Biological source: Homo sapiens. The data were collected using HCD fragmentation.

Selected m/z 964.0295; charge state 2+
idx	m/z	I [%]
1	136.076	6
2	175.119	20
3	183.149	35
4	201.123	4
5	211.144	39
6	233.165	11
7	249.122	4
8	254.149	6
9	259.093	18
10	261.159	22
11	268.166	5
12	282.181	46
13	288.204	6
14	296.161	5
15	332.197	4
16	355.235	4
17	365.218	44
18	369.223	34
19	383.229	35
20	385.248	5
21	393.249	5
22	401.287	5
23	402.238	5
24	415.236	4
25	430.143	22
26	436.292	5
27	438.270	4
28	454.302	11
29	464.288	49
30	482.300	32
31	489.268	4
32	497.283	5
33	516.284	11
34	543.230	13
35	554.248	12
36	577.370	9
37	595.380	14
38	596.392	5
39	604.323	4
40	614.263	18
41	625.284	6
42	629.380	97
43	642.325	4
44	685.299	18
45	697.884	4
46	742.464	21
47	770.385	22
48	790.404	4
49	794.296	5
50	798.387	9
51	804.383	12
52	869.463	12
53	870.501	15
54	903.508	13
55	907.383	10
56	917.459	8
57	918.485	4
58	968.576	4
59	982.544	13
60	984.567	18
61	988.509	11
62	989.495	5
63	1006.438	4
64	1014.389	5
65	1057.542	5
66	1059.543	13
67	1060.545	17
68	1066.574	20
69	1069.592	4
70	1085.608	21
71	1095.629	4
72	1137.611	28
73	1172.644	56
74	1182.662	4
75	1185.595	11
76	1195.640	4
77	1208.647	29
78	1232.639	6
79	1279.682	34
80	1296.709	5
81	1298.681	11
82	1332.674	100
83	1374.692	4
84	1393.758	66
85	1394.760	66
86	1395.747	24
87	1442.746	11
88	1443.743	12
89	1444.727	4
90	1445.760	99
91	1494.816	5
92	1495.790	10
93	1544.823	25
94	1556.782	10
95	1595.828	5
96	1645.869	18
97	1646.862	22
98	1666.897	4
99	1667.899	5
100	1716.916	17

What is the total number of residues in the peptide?
17 amino acid residues.

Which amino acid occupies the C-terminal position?
R, arginine.

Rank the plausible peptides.
1. PLATVIC[Carbamidomethyl]STNQIPMLIR (almost certain)

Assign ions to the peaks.
mz,ion
1332.674,y11
1445.760,y12
629.380,y5
1172.644,y10
464.288,b5-H2O
282.181,b3
365.218,b4-H2O
211.144,b2
383.229,b4
183.149,a2
482.300,b5
1544.823,y13
1646.862,y14 isotope
742.464,y6
1085.608,y9
175.119,y1
984.567,y8
1645.869,y14
1716.916,y15
595.380,b6
454.302,a5
1185.595,b11
1298.681,b12
577.370,b6-H2O
288.204,y2
401.287,y3
1057.542,b10
201.123,int TV
355.235,a4

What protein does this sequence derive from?
Uridine 5'-monophosphate synthase (UMPS, P11172), residues 80 to 96.